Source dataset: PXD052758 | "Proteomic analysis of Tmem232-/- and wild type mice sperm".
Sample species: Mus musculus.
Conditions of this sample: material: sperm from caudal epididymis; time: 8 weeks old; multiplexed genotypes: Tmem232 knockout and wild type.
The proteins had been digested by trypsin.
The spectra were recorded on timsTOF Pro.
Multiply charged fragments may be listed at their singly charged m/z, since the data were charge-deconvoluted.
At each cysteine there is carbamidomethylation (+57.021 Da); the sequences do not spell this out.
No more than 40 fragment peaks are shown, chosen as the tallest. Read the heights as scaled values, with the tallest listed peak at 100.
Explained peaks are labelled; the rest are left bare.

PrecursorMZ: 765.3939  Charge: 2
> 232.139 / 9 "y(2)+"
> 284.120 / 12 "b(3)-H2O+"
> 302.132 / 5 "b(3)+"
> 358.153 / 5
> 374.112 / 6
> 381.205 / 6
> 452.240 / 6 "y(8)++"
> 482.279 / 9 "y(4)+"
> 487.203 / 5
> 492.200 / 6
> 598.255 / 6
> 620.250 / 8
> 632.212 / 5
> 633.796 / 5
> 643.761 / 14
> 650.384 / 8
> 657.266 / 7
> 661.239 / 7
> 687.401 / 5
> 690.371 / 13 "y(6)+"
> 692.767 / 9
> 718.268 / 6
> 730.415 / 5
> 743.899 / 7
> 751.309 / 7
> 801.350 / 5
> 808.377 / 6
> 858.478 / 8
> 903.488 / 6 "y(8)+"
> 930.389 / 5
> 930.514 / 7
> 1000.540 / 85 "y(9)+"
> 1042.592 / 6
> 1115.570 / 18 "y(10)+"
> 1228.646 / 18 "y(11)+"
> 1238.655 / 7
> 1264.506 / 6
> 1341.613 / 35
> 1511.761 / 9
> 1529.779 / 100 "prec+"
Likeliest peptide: DSVLDPNVAHHLGR, high, 99%
Modified residues: none | Theoretical neutral mass: 1528.7746 Da | Precursor error: -0.9 ppm | Matched intensity: 56% | Neutral mass: 1528.773 Da | Order taken from the database: D1-V3, N7-V8, A9-H10, H11-L12, G13-R14